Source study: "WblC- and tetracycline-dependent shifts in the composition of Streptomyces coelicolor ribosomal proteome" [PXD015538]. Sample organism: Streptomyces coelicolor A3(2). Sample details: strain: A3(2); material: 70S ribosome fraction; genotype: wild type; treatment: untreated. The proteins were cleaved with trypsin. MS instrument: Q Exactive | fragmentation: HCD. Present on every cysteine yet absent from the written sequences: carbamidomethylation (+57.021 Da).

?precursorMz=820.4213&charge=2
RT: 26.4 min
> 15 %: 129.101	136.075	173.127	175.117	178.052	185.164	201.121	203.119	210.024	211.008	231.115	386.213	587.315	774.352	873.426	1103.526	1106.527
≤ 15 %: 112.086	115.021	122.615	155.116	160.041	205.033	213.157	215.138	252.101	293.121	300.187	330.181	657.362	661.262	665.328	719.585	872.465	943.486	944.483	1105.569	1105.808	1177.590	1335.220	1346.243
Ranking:
- SLVYAYANTPERQK	90%
PTMs: none
Monoisotopic mass: 1638.8366 Da
Mass error: -5.2 ppm
Share of listed intensity explained: 21%
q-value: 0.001
From protein: BldKB, putative ABC transport system lipoprotein (bldKB, Q93IU2)
Residues: 437-450
Taxon: Streptomyces coelicolor
Measured neutral mass: 1638.828 Da
Stretches of unproven order: S1-L2, A5-Y6, N8-T9, P10-K14
Fragment ions:
| m/z | ion |
|---|---|
| 201.121 | b2 |
| 136.075 | imm Y |
| 129.101 | y1-18 |
| 173.127 | a2 |
| 1177.590 | y10 |
| 657.362 | y5 |
| 872.465 | y7 |
| 300.187 | b3 |
| 944.483 | y8 isotope |
| 943.486 | y8 |
| 112.086 | imm R-17 |